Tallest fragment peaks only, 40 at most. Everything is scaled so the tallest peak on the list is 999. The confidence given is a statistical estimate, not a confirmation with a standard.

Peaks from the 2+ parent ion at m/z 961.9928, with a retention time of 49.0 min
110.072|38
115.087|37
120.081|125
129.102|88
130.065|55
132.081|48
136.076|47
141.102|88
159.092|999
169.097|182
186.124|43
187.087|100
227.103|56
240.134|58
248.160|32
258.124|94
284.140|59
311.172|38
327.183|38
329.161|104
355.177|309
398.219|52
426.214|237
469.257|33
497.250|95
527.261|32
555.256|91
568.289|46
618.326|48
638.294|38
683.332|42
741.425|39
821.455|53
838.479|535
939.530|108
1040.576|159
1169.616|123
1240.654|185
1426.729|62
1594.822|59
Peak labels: 741.43 (y7); 838.48 (y8 +P); 939.53 (y9 +T); 1040.58 (y10 +T); 1169.62 (y11 +E); 1240.65 (y12 +A); 1426.73 (y13 +W); 1594.82 (y15 +PA); 329.16 (b3 +AAW); 426.21 (b4 +P); 497.25 (b5 +A); 683.33 (b6 +W); 821.46 (y8-NH3); 115.09 (a2); 398.22 (a4); 469.26 (a5); 141.10 (internal PA-CO); 169.10 (internal PA); 258.12 (internal AW); 284.14 (internal WP); 355.18 (internal AWP); 555.26 (internal PAWAE); 159.09 (immonium W)
Match: AAWPAWAETTPPARGEIV (0.99)
Modifications: none
Share of listed intensity explained: 80%
Cleavages seen: 9 of 17
Neutral mass: 1921.971 Da
Peptide ends: one end was not made by the enzyme

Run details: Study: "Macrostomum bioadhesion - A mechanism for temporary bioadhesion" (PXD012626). Origin (species): Macrostomum lignano. Sample conditions: strain: DV1. Enzymatic digestion was performed using trypsin. Spectra were acquired by HCD fragmentation; the instrument was Q Exactive.